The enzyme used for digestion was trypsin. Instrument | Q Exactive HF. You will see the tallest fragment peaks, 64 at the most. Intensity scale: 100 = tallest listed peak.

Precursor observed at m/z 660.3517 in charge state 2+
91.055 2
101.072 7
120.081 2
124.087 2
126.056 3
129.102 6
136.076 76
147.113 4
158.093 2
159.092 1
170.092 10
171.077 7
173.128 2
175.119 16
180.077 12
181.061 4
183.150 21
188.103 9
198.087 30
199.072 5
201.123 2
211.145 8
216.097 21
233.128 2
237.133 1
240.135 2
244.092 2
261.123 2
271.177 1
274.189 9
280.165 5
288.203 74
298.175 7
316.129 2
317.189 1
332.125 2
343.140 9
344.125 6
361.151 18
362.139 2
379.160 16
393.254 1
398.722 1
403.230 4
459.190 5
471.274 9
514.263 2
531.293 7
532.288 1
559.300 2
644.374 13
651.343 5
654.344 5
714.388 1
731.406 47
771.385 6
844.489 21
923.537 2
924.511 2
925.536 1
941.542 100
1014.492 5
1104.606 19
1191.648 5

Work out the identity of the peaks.
175.119: y1
288.203: y2
403.230: y3
531.293: y4
644.374: y5
731.406: y6
844.489: y7
941.542: y8
471.274: y8++
1104.606: y9
1191.648: y10
216.097: b2
379.160: b3
158.093: y1-NH3
271.177: y2-NH3
514.263: y4-NH3
923.537: y8-H2O
924.511: y8-NH3
198.087: b2-H2O
199.072: b2-NH3
361.151: b3-H2O
362.139: b3-NH3
459.190: b4-NH3
1014.492: b9-H2O
101.072: a1
188.103: a2
651.343: parent-H2O++
173.128: internal-LS-CO
183.150: internal-PL-CO
201.123: internal-LS
211.145: internal-PL
233.128: internal-YP-CO
244.092: internal-QD
261.123: internal-YP
280.165: internal-PLS-H2O
298.175: internal-PLS
654.344: internal-PLSIQD
136.076: Imm-Y

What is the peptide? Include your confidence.
QSYPLSIQDIR (almost certain)

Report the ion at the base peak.
The signal at m/z 941.542 is annotated y8: the last 8 residues (PLSIQDIR), charge 1+.

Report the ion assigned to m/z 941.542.
For m/z 941.542, the assignment is y8: the last 8 residues (PLSIQDIR), charge 1+.

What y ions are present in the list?
y1, y2, y3, y4, y5, y6, y7, y8, y9 and y10.

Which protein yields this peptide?
Uncharacterized protein (DPMN_191779, A0A9D3XZT7), residues 31 to 41.